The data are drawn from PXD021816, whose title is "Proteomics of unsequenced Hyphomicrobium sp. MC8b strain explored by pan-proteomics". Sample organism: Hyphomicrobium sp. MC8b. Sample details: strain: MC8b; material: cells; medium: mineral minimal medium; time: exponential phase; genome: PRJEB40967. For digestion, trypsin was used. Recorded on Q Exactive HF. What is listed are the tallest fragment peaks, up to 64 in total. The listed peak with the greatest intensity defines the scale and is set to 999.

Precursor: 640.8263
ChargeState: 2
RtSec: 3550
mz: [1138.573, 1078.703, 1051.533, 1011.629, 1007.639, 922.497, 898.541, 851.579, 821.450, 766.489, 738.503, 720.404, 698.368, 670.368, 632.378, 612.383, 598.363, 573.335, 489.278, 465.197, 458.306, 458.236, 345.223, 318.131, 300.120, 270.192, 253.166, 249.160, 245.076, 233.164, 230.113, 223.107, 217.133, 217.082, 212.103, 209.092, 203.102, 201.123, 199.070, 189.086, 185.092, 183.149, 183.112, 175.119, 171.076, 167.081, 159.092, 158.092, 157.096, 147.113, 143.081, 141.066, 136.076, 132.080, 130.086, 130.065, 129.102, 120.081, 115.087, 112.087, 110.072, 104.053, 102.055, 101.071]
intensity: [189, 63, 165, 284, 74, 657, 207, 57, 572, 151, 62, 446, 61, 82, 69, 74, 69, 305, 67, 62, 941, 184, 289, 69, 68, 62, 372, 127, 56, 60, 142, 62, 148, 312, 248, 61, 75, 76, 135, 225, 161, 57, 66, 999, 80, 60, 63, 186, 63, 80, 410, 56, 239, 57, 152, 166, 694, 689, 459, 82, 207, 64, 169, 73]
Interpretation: none found
Neutral mass: 1279.638 Da